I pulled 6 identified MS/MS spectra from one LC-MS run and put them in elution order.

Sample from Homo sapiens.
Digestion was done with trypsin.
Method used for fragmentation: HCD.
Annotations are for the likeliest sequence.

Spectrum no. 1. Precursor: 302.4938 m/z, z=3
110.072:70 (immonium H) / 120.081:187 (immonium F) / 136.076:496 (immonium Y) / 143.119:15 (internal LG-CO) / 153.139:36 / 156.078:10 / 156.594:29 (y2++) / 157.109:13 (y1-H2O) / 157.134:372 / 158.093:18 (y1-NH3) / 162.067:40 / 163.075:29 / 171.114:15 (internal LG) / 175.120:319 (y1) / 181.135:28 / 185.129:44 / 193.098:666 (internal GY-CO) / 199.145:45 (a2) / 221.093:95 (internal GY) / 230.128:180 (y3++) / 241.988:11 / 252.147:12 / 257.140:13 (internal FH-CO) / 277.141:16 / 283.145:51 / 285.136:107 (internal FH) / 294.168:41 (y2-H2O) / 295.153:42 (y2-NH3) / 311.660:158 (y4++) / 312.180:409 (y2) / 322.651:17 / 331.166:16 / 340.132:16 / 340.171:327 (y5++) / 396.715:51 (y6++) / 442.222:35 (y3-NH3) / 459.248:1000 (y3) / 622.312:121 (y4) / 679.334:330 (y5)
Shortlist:
1. (ac)-ALGYFHR | 99%

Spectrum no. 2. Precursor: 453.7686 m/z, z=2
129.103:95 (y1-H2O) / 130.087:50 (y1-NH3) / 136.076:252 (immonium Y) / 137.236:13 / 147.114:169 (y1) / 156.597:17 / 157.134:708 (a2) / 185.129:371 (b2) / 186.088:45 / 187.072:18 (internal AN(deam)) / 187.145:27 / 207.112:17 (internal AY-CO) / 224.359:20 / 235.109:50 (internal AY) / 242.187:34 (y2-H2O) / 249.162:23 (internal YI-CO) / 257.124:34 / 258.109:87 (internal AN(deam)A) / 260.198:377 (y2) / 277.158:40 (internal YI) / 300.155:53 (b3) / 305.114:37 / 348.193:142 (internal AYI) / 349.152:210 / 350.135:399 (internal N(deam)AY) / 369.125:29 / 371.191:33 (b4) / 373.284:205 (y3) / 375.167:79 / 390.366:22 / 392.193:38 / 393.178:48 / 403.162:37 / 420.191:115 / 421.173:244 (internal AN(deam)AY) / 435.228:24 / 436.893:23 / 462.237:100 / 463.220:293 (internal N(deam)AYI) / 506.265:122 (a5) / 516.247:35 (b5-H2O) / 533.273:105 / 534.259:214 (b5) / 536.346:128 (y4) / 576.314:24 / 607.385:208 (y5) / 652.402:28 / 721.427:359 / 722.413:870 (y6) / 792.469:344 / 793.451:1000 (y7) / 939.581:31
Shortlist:
1. IAN(deam)AYIIK | 99%

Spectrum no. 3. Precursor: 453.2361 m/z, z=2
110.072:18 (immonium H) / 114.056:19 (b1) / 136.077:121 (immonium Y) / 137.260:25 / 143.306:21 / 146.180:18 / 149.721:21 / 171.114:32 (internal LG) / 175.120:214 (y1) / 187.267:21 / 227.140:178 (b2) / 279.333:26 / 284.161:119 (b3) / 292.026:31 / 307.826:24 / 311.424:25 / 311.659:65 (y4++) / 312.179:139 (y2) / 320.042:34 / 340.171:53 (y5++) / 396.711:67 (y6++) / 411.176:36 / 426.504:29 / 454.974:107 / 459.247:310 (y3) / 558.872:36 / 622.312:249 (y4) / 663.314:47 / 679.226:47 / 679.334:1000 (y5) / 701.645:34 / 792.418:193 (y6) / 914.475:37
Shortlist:
1. (ac)-ALGYFHR | 99%

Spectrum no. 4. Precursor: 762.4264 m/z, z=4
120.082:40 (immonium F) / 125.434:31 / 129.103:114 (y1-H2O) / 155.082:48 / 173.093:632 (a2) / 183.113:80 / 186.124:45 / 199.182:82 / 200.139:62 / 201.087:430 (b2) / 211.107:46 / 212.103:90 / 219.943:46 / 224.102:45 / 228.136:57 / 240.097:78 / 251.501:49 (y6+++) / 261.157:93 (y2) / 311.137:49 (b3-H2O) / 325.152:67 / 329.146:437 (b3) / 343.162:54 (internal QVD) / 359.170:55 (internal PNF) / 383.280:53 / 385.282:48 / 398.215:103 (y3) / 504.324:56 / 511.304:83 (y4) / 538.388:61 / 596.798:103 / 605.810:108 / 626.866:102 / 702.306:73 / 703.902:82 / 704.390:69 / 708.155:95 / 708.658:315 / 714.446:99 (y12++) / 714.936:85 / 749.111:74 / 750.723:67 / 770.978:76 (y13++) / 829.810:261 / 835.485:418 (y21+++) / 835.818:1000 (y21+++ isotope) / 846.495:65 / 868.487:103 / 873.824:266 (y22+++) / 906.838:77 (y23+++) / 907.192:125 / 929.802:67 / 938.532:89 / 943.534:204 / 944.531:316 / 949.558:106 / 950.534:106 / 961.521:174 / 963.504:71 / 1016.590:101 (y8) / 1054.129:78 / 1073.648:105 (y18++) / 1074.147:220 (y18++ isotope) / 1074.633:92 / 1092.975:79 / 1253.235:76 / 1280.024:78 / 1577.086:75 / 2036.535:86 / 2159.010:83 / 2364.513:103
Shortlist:
1. AEQVDPNFYSKNLLLLGKTYLKLHNK | 90%

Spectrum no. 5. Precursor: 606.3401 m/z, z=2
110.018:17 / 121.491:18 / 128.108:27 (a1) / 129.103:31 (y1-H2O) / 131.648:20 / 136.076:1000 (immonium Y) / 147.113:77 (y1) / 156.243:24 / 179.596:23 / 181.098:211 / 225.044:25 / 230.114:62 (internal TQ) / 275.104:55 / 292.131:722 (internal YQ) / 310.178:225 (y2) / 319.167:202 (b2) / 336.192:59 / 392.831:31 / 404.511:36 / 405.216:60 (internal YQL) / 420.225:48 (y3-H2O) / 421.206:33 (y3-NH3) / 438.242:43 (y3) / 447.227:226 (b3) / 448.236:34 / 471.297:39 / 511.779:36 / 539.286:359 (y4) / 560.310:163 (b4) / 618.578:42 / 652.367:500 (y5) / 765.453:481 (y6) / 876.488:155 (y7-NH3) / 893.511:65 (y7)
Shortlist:
1. (ac)-LYQLLTQYK | 99%

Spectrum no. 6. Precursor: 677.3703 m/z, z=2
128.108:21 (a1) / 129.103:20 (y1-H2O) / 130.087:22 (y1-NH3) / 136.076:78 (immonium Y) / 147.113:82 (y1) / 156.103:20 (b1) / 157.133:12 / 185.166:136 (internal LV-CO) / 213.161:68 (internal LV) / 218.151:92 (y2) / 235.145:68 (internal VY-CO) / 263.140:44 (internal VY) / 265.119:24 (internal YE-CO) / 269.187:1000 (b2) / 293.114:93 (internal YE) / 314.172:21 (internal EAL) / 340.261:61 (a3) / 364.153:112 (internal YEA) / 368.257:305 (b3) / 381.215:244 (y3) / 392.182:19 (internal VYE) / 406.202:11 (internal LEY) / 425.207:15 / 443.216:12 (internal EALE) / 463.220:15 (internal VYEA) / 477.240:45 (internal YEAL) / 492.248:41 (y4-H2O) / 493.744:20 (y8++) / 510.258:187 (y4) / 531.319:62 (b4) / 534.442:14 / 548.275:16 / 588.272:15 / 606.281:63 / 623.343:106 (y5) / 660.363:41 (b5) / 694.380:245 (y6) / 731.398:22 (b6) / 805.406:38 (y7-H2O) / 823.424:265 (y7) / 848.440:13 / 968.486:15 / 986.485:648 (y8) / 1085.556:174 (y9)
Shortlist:
1. (ac)-LLVYEALEYAK | 99%